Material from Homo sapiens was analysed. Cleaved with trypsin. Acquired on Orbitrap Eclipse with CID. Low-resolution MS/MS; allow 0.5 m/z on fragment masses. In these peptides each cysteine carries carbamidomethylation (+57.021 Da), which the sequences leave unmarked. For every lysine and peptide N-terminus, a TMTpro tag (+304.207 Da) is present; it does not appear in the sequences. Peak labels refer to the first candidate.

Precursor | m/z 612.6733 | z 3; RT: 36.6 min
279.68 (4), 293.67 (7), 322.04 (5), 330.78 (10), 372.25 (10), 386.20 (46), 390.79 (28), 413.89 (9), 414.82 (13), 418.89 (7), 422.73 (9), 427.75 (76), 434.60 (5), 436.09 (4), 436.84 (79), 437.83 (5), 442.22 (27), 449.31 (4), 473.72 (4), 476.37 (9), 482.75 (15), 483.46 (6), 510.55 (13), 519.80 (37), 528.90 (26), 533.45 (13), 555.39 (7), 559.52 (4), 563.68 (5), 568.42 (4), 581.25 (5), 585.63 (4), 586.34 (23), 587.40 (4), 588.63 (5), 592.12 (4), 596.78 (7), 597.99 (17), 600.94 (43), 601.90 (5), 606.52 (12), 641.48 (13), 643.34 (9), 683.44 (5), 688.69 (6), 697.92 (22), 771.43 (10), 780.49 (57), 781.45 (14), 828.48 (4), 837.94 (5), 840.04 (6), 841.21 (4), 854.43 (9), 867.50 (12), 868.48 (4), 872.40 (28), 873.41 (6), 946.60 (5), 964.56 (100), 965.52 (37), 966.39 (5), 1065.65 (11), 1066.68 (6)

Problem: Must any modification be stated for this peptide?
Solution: No.

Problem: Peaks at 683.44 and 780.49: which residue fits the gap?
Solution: The gap amounts to 97.05; the matching residue is proline (P) at residue mass 97.05.

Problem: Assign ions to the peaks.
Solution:
m/z 442.22: y4
m/z 555.39: y5
m/z 683.44: y7
m/z 780.49: y8
m/z 390.79: y8++
m/z 867.50: y9
m/z 964.56: y10
m/z 482.75: y10++
m/z 1065.65: y11
m/z 533.45: y11++
m/z 449.31: b2
m/z 586.34: b3
m/z 293.67: b3++
m/z 643.34: b4
m/z 771.43: b5
m/z 386.20: b5++
m/z 872.40: b6
m/z 436.84: b6++
m/z 528.90: b8++
m/z 641.48: b11++
m/z 697.92: b12++
m/z 946.60: y10-H2O
m/z 854.43: b6-H2O
m/z 519.80: b8-H2O++
m/z 587.40: b3 iso1
m/z 781.45: y8 iso1
m/z 868.48: y9 iso1
m/z 873.41: b6 iso1
m/z 965.52: y10 iso1
m/z 1066.68: y11 iso1

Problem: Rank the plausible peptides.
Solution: GSHGQTPSPGALPLGR (prob. 0.99)